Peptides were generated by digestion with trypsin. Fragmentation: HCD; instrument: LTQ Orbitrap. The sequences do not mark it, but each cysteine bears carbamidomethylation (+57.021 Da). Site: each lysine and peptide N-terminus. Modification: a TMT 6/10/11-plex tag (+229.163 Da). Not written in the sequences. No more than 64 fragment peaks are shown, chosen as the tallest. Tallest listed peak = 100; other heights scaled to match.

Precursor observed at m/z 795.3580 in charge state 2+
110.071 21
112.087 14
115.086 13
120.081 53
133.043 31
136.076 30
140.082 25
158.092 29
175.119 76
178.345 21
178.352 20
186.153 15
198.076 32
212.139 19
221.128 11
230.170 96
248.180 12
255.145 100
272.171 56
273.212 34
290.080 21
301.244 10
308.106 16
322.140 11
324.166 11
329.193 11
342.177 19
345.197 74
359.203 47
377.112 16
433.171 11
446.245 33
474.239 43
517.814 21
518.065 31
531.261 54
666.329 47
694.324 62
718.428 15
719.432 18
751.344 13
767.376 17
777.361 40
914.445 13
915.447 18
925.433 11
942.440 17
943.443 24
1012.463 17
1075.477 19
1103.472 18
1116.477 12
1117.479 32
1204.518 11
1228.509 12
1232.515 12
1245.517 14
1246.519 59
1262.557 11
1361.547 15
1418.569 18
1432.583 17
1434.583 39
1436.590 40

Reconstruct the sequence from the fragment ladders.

The precursor at m/z 795.3580, charge 2+, has a neutral mass of 1588.701 Da.

y ladder from the C-terminus, baseline water + proton = 19.018:
y1 175.119: +156.101 = R
y2 272.171: +97.052 = P
y3 359.203: +87.032 = S
y? 1116.477: +757.274 = an unread stretch
y? 1245.517: +129.040 = E
Final y -> MH+: 344.19 = D with the terminal +229.16

The b ions, taken from the N-terminus, build up from a proton (1.007):
b1 345.197: +344.190 = D with the terminal +229.16
b2 474.239: +129.042 = E
b3 531.261: +57.022 = G
b4 694.324: +163.063 = Y
b6 942.440: +248.116 = perhaps F + T (order unknown)

b 942.440 plus y 359.203 differs from the neutral mass plus two protons by 289.07 = perhaps C(+57.02) + E (order unknown)

That gives DEGY{248.116}{289.07}SPR; these steps do not settle the rest.

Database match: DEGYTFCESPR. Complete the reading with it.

TF accounts for the 248.116 gap (calc. 248.116).
C[Carbamidomethyl]E accounts for the 289.07 gap (calc. 289.073).
Peptide mass: 1588.703 Da (calculated).

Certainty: very high
Peak labels: 175.119 (y1) | 272.171 (y2) | 359.203 (y3) | 1116.477 (y9) | 1245.517 (y10) | 345.197 (b1) | 474.239 (b2) | 531.261 (b3) | 694.324 (b4) | 942.440 (b6) | 158.092 (y1-17) | 255.145 (y2-17) | 342.177 (y3-17) | 777.361 (b5-18) | 446.245 (a2) | 666.329 (a4) | 914.445 (a6) | 290.080 (internal CE) | 308.106 (internal FC) | 322.140 (internal GYT) | 377.112 (internal CES) | 112.087 (Imm-R-17) | 120.081 (Imm-F) | 133.043 (Imm-C(cam)) | 136.076 (Imm-Y) | 230.170 (cleaved tag)